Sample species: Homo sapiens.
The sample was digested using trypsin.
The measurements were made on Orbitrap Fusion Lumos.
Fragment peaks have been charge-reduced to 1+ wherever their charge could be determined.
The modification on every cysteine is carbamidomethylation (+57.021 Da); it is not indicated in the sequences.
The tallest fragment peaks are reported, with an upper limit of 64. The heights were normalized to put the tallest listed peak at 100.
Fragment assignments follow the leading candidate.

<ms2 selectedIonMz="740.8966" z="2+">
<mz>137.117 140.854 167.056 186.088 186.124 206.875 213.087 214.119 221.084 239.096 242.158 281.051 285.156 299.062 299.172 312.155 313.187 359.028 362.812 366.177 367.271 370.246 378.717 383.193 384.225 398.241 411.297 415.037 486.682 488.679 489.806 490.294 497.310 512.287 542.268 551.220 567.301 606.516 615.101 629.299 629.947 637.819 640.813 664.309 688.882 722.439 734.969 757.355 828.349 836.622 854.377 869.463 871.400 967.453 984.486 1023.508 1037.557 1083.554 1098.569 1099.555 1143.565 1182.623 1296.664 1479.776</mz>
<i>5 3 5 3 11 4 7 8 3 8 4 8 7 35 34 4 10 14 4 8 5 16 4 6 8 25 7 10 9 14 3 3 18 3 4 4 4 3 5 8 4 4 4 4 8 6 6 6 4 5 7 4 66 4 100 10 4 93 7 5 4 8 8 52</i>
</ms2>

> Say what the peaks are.
- y2, 242.158
- y5, 542.268
- y6, 629.299
- y7, 757.355
- y8, 871.400
- y9, 984.486
- y10, 1083.554
- y11, 1182.623
- y12, 1296.664
- b3, 299.172
- b4, 398.241
- b5, 497.310
- y1-H2O, 137.117
- y8-NH3, 854.377
- y9-NH3, 967.453
- a4, 370.246
- int AN, 186.088
- int NV-CO, 186.124
- int NV, 214.119
- int ANV, 285.156
- int NVV, 313.187
- int ANVV, 384.225

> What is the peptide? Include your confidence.
1. IANVVINQSANDSK(+8)	confident